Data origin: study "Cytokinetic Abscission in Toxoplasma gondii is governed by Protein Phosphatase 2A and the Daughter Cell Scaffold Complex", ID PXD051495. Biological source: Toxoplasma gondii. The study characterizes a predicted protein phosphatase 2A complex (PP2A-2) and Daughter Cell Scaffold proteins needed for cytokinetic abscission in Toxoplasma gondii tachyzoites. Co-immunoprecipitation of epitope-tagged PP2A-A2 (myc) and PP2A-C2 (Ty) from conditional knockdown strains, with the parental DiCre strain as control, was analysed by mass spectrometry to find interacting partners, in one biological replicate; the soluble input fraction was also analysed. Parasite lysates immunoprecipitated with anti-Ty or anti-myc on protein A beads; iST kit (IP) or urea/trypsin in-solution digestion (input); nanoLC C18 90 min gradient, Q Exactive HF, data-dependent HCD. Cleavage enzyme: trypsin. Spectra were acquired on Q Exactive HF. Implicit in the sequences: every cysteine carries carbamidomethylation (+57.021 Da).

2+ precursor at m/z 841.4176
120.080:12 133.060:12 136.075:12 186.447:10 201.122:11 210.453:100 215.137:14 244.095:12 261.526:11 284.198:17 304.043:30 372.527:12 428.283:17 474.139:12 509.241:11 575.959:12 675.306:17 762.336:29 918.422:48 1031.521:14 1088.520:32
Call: GILYM[Oxidation]GLGVSGGEEGAR - highly likely, 90%
PTMs: oxidation on M5; Elemental formula: C71H116N20O25S; Bond coverage: 6 of 16; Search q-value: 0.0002; Residues whose order the peaks leave open: G1-L3, Y4-M5, G8-V9, G11-R17
Ion assignments: 675.306: y7 | 762.336: y8 +S | 918.422: y10 +GV | 1031.521: y11 +L | 1088.520: y12 +G | 284.198: b3 +GIL | 244.095: int GGE | 136.075: imm Y